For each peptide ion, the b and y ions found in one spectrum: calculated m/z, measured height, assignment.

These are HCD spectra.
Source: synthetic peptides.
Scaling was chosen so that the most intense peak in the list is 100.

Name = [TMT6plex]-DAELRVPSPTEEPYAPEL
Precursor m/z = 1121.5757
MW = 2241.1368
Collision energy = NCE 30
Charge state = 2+
#1 261.145  4 <y2>
#2 345.197  16 <b1>
#3 358.197  85 <y3>
#4 416.234  3 <b2>
#5 429.234  18 <y4>
#6 545.277  13 <b3>
#7 658.361  3 <b4>
#8 689.350  15 <y6>
#9 712.883  13 <b11 2+>
#10 777.404  40 <b12 2+>
#11 814.462  8 <b5>
#12 818.393  2 <y7>
#13 825.930  21 <b13 2+>
#14 907.462  55 <b14 2+>
#15 913.530  9 <b6>
#16 942.981  100 <b15 2+>
#17 991.507  5 <b16 2+>
#18 1010.583  1 <b7>
#19 1056.028  17 <b17 2+>
#20 1097.615  5 <b8>
#21 1145.536  1 <y10>
#22 1295.716  2 <b10>
#23 1329.621  2 <y12>
#24 1424.758  6 <b11>
#25 1553.801  14 <b12>
#26 1584.790  1 <y14>
#27 1813.917  3 <b14>
#28 1884.954  8 <b15>

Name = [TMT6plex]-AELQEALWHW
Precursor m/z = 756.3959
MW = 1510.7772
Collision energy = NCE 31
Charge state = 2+
#1 205.097  1 <y1>
#2 301.207  2 <b1>
#3 342.156  46 <y2>
#4 430.250  6 <b2>
#5 528.235  9 <y3>
#6 543.334  6 <b3>
#7 641.319  2 <y4>
#8 654.351  14 <b9 2+>
#9 671.393  9 <b4>
#10 712.357  2 <y5>
#11 800.435  23 <b5>
#12 871.472  60 <b6>
#13 984.556  100 <b7>
#14 1170.636  35 <b8>

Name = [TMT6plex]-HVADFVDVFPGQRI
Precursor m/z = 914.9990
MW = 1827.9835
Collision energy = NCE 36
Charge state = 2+
#1 288.203  5 <y2>
#2 367.229  100 <b1>
#3 466.298  54 <b2>
#4 473.283  2 <y4>
#5 507.266  21 <b7 2+>
#6 537.335  20 <b3>
#7 570.336  31 <y5>
#8 652.362  66 <b4>
#9 717.404  16 <y6>
#10 799.430  18 <b5>
#11 816.473  96 <y7>
#12 849.452  8 <b13 2+>
#13 898.498  14 <b6>
#14 931.500  11 <y8>
#15 1013.525  55 <b7>
#16 1030.568  8 <y9>
#17 1112.594  17 <b8>
#18 1177.636  44 <y10>
#19 1259.662  13 <b9>
#20 1292.663  9 <y11>
#21 1363.700  25 <y12>
#22 1462.769  18 <y13>

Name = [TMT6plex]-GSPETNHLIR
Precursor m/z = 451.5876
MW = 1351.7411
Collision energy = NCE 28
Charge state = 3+
#1 175.119  50 <y1>
#2 269.677  50 <y4 2+>
#3 374.224  50 <b2>
#4 401.287  50 <y3>
#5 476.738  50 <b7 2+>
#6 538.346  50 <y4>
#7 600.319  100 <b4>

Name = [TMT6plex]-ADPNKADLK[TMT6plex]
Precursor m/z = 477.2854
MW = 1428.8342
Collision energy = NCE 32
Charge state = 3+
#1 301.207  4 <b1>
#2 376.276  59 <y1>
#3 378.216  2 <b5 2+>
#4 402.263  13 <y5 2+>
#5 413.735  17 <b6 2+>
#6 416.234  100 <b2>
#7 471.248  11 <b7 2+>
#8 489.360  40 <y2>
#9 507.811  34 <y7 2+>
#10 513.287  6 <b3>
#11 604.387  54 <y3>
#12 627.330  21 <b4>
#13 675.424  42 <y4>
#14 755.425  3 <b5>
#15 803.519  4 <y5>

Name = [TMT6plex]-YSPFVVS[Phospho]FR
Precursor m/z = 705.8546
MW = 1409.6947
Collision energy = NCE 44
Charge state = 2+
#1 175.119  100 <y1>
#2 322.187  38 <y2>
#3 393.234  88 <b1>
#4 480.266  95 <b2>
#5 724.387  93 <b4>
#6 823.455  30 <b5>
#7 922.524  7 <b6>

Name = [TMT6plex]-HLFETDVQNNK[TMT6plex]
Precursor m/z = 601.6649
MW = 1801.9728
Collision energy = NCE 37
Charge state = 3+
#1 184.118  1 <b1 2+>
#2 240.660  8 <b2 2+>
#3 245.663  1 <y2 2+>
#4 314.194  19 <b3 2+>
#5 367.229  76 <b1>
#6 376.276  48 <y1>
#7 378.716  53 <b4 2+>
#8 429.240  12 <b5 2+>
#9 480.313  100 <b2>
#10 486.753  81 <b6 2+>
#11 490.319  55 <y2>
#12 536.287  3 <b7 2+>
#13 604.362  95 <y3>
#14 627.382  46 <b3>
#15 732.420  37 <y4>
#16 756.424  32 <b4>
#17 831.489  5 <y5>
#18 857.472  8 <b5>
#19 946.516  2 <y6>
#20 972.499  91 <b6>
#21 1047.563  3 <y7>
#22 1071.567  10 <b7>